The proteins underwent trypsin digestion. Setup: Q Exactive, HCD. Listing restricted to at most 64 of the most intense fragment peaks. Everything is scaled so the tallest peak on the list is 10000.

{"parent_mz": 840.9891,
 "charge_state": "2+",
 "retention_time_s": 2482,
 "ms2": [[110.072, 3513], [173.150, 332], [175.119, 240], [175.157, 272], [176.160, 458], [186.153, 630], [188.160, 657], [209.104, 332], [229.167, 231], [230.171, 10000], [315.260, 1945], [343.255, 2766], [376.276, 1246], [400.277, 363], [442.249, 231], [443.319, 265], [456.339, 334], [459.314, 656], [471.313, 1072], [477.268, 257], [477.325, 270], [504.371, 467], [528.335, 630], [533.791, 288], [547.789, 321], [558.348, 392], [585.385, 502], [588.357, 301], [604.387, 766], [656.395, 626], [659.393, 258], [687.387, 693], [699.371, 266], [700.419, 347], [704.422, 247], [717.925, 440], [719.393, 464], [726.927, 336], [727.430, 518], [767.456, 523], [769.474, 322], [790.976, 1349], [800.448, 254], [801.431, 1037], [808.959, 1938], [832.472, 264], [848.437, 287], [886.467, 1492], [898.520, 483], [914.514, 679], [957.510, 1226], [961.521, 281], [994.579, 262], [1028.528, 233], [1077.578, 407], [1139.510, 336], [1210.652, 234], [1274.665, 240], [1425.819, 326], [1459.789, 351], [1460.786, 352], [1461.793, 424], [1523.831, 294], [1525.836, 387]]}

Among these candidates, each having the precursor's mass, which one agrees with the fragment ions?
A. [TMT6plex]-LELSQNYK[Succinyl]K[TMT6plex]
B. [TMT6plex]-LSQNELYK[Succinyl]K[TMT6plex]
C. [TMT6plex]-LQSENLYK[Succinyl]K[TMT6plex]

Best fit: C

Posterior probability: 90%
Peak annotations: y1 +K[TMT6plex] (376.276); y2 +K[Succinyl] (604.387); y3 +Y (767.456); y5 +NL (994.579); y7 +SE (1210.652); b1 +[TMT6plex]-L (343.255); b2 +Q (471.313); b3 +S (558.348); b4 +E (687.387); b5 +N (801.431); b6 +L (914.514); b7 +Y (1077.578); a1 (315.260); a2 (443.319); a4 (659.393); p-NH3²⁺ (832.472); intact tag (230.171)